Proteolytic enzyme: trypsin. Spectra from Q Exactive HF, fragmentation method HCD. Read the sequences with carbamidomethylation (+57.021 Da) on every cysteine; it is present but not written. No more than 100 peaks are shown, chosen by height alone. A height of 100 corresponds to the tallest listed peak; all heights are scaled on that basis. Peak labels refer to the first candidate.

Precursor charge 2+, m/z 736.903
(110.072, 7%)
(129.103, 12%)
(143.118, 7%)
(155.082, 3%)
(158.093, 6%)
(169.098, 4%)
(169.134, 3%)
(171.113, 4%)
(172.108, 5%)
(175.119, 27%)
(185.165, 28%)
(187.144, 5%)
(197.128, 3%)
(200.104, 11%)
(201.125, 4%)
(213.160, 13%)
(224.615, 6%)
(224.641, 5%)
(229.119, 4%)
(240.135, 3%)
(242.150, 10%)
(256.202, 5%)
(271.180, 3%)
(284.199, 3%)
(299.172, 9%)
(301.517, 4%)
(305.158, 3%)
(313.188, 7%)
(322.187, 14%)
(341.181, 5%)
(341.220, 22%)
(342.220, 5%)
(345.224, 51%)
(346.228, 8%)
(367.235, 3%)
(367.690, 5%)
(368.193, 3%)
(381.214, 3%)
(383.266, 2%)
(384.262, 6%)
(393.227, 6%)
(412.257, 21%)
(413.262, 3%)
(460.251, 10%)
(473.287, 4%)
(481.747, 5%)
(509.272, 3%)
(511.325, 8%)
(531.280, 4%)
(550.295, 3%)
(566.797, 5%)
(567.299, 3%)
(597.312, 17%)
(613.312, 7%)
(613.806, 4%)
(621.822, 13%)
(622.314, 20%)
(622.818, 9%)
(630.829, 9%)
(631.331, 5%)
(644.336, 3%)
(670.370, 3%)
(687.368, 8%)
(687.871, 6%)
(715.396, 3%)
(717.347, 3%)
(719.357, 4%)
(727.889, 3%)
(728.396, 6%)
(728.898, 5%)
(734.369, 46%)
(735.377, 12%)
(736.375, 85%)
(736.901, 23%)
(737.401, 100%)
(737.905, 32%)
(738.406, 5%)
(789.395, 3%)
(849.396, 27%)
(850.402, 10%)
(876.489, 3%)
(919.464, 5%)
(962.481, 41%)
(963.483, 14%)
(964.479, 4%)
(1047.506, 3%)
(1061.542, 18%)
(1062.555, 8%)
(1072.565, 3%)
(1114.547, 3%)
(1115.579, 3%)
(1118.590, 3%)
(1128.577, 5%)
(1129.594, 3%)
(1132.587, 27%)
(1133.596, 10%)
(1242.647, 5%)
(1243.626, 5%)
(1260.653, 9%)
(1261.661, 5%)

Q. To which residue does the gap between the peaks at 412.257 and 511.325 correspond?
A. Peak-to-peak difference 99.068; matches valine (V), residue mass 99.068.

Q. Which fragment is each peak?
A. 175.119 -> y1+ +R | 345.224 -> y3+ +GL | 460.251 -> y4+ +D | 597.312 -> y5+ +H | 734.369 -> y6+ +H | 367.690 -> y6++ | 849.396 -> y7+ +D | 962.481 -> y8+ +L | 481.747 -> y8++ | 1061.542 -> y9+ +V | 531.280 -> y9++ | 1132.587 -> y10+ +A | 566.797 -> y10++ | 1260.653 -> y11+ +Q | 630.829 -> y11++ | 687.368 -> y12++ +L | 213.160 -> b2+ +VL | 341.220 -> b3+ +Q | 412.257 -> b4+ +A | 511.325 -> b5+ +V | 876.489 -> b8+ +LDH | 1128.577 -> b10+ +HD | 158.093 -> y1-NH3+ | 271.180 -> y2-NH3+ | 717.347 -> y6-NH3+ | 1242.647 -> y11-H2O+ | 1243.626 -> y11-NH3+ | 621.822 -> y11-H2O++ | 622.314 -> y11-NH3++ | 185.165 -> a2+ | 384.262 -> a4+ | 727.889 -> parent-H2O++ | 728.396 -> parent-NH3++ | 736.901 -> parent++ | 143.118 -> AV-CO internal | 171.113 -> AV internal | 172.108 -> QA-CO internal | 200.104 -> QA internal | 201.125 -> LD-CO internal | 229.119 -> LD internal | 242.150 -> LQ internal | 284.199 -> AVL internal | 299.172 -> QAV internal | 313.188 -> LQA internal | 110.072 -> Imm-H | 342.220 -> b3+ 13C | 346.228 -> y3+ 13C | 368.193 -> y6++ 13C | 413.262 -> b4+ 13C | 567.299 -> y10++ 13C | 622.818 -> y11-NH3++ 13C | 631.331 -> y11++ 13C | 687.871 -> y12++ 13C | 728.898 -> parent-NH3++ 13C | 735.377 -> y6+ 13C | 850.402 -> y7+ 13C | 963.483 -> y8+ 13C | 964.479 -> y8+ 13C2 | 1133.596 -> y10+ 13C | 1261.661 -> y11+ 13C

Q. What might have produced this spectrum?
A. VLQAVLDHHDGLR (99%)

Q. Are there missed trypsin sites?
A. None were missed.

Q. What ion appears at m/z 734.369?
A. That peak, m/z 734.369, is y6+: the last 6 residues (HHDGLR), charge 1+.

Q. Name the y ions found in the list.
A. y1, y3, y4, y5, y6, y7, y8, y9, y10, y11 and y12.